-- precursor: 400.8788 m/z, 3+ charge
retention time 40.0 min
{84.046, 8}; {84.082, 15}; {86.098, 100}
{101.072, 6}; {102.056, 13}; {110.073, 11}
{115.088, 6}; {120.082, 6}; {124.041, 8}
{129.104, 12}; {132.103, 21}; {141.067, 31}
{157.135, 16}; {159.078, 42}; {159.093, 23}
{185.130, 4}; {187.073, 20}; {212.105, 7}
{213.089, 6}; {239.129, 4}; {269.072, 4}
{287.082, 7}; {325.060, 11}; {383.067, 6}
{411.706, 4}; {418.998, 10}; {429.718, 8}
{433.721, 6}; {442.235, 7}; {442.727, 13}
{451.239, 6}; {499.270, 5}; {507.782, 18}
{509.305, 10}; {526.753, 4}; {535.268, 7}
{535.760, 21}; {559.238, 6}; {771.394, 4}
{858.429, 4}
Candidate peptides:
1. GEWNRKSPNL [90%]
Modified residues: none
Monoisotopic mass: 1199.6047 Da
Bonds covered: 4 of 9
Taxon: Homo sapiens
Stretches of unproven order: G1-E2, W3-K6, P8-N9
Marked peaks:
84.046	imm E-18
84.082	imm K-17
86.098	imm L/I
102.056	imm E
132.103	y1
159.078	a2
159.093	imm W
187.073	b2
212.105	int(PN)
429.718	b7^2+
499.270	y8-17^2+
507.782	y8^2+
526.753	b9-17^2+
535.268	b9^2+
771.394	b6
858.429	b7

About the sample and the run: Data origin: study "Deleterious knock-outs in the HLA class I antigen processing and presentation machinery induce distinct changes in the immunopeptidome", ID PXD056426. Organism: Homo sapiens. Conditions of this sample: strain: HAP1; material: cultured cells; extract: HLA class I immunopeptides (W6/32 immunoprecipitation). No protease was added before measurement. Instrument used: Q Exactive HF. Fragmentation used: HCD.